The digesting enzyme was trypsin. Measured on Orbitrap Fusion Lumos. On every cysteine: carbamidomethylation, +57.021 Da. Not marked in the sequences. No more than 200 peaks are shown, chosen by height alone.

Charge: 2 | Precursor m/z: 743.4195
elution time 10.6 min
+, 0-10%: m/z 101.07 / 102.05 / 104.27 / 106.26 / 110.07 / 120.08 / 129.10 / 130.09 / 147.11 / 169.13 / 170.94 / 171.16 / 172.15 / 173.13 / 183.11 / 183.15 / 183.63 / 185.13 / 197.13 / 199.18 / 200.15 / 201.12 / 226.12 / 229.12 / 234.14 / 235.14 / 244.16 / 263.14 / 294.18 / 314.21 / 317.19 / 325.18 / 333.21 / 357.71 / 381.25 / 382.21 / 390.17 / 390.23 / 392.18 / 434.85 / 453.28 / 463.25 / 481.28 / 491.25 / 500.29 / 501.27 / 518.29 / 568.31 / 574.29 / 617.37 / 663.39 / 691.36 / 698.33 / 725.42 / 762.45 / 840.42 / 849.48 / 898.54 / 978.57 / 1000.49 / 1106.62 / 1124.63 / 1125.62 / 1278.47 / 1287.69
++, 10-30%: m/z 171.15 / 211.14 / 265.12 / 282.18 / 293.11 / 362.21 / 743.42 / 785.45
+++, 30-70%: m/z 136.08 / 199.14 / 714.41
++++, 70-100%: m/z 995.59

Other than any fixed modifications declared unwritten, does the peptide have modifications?
No, none.

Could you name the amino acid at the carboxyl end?
K, lysine.

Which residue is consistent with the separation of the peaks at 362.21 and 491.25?
The residue mass of glutamate (E) is 129.04, which matches the gap of 129.04.

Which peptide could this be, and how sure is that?
VVYEPLAPVQGVSK (confidence 99%)

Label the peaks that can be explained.
995.59 (y10); 714.41 (y7); 136.08 (imm(Y)); 199.14 (b2); 171.15 (a2); 785.45 (y8); 293.11 (YE internal); 743.42 (precursor^2+); 362.21 (b3); 265.12 (YE-CO internal); 211.14 (PL internal); 282.18 (PLA internal); 183.15 (PL-CO internal); 1287.69 (y12); 518.29 (y5); 481.28 (PVQGV internal); 898.54 (y9); 1124.63 (y11); 325.18 (PVQ internal); 1106.62 (y11-H2O); 129.10 (y1-H2O); 390.23 (y4); 234.14 (y2); 501.27 (y5-NH3); 147.11 (y1); 392.18 (VYE internal); 263.14 (VY internal); 382.21 (PVQG internal); 491.25 (b4); 235.14 (VY-CO internal); 500.29 (y5-H2O); 390.17 (YEP internal); 357.71 (y7^2+); 333.21 (y3); 169.13 (PV-CO internal); 172.15 (a2 M+1); 568.31 (PVQGVS internal); 978.57 (y10-NH3); 381.25 (LAPV internal); 200.15 (b2 M+1); 617.37 (y6); 463.25 (a4); 197.13 (PV internal); 101.07 (imm(Q)); 130.09 (y1-NH3); 185.13 (LA internal); 102.05 (imm(E))

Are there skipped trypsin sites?
No, none.

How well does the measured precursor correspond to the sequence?
The calculated value is m/z 743.4192, and the resulting error is +0.4 ppm.

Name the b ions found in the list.
b2, b3 and b4.

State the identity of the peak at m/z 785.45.
The peak at m/z 785.45 is assigned to y8, which represents the last 8 residues (APVQGVSK), charge 1+.